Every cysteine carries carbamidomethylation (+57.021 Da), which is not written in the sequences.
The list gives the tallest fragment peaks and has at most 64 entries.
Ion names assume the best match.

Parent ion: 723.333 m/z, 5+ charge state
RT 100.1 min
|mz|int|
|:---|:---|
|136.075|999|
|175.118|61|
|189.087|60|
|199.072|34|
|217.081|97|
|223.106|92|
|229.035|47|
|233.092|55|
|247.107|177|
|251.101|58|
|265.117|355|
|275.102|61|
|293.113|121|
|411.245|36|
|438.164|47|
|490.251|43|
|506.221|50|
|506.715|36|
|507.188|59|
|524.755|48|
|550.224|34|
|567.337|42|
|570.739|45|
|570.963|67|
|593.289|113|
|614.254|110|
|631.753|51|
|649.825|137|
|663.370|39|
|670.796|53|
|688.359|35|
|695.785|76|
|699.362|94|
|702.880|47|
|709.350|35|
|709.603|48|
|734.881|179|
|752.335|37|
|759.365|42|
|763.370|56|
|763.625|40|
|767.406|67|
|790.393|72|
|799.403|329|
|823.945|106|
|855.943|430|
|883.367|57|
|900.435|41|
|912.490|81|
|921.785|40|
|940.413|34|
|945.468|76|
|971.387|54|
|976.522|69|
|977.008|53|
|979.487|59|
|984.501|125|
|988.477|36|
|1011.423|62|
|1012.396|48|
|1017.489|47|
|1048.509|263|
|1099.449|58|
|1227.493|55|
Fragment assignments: 175.118 y1+ +R; 411.245 y3+ +VH; 567.337 y5+ +GV; 979.487 y8+ +HQM[Oxidation]; 490.251 y8++; 767.406 y19+++; 293.113 b2+ +EY; 900.435 y15-H2O++; 275.102 b2-H2O+; 438.164 b3-H2O+; 265.117 a2+; 136.075 immonium Y
Interpretation: EYYSEADASHCIQQILEAVLH[Oxidation]CHQM[Oxidation]GVVHR
Estimated confidence: doubtful, 15%
Other possibilities: EYYSEADASH[Oxidation]CIQQILEAVLHCHQM[Oxidation]GVVHR (doubtful, 15%)
Observed mass: 3611.629 Da

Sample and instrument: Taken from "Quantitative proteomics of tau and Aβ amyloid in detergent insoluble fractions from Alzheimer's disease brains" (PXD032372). This sample is of Homo sapiens origin. Peptides were produced with trypsin as the protease. Instrument and fragmentation method: Orbitrap Eclipse, HCD.